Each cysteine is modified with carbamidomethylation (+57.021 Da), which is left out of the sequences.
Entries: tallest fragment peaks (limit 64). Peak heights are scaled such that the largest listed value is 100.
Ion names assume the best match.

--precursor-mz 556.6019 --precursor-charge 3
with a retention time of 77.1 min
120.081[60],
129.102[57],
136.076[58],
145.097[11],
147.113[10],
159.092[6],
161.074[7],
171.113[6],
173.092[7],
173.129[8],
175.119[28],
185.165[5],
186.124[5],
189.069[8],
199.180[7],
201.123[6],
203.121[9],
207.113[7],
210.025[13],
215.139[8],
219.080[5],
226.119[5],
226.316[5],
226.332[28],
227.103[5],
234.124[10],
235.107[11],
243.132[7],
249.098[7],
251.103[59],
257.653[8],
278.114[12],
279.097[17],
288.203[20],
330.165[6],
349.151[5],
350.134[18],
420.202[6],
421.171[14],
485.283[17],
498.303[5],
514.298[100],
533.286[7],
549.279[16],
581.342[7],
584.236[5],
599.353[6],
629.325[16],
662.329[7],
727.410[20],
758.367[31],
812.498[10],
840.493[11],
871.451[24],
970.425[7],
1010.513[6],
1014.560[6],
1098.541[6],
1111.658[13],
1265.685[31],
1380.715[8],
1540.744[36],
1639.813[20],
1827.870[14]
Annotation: {"y4": 514.298, "a2": 251.103, "Y immonium": 136.076, "y6": 758.367, "y1": 175.119, "y7": 871.451, "y2": 288.203, "b3": 350.134, "b2": 279.097, "y5": 629.325, "b4": 421.171, "y4²⁺": 257.653, "b5": 584.236, "int. AYN": 349.151}
Likeliest peptide: DYAAYNVLEDPELR [very strong]
Formula: C74H110N18O26 | Monoisotopic mass: 1666.7839 Da | Precursor mass error: +0.0 ppm | Share of listed intensity explained: 40% | From protein: Glutaredoxin-related protein 5, mitochondrial (Glrx5, D4ADD7) | Protein positions: 142-155 | Species: Rattus norvegicus | Observed mass: 1666.784 Da | Stretches of unproven order: D1-Y2, N6-V7, P11-E12
Looks chimeric with: ERVLTQLLGMVCDVRPQVHPNYR [z=5] - b4 498.303, y4 549.279, b5 599.353, b6 727.410, b7 840.493, y8 1010.513, y10 1265.685, y11 1380.715, y12 1540.744, y13 1639.813, y15 1827.870

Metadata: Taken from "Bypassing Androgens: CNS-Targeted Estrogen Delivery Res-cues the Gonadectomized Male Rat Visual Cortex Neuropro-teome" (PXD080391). The analysed material came from Rattus norvegicus. Conditions of this sample: strain: Brown Norway; material: visual cortex; treatment: orchiectomy. Digestion of the proteins employed trypsin. Measurements were performed with Orbitrap Exploris 480 as the instrument.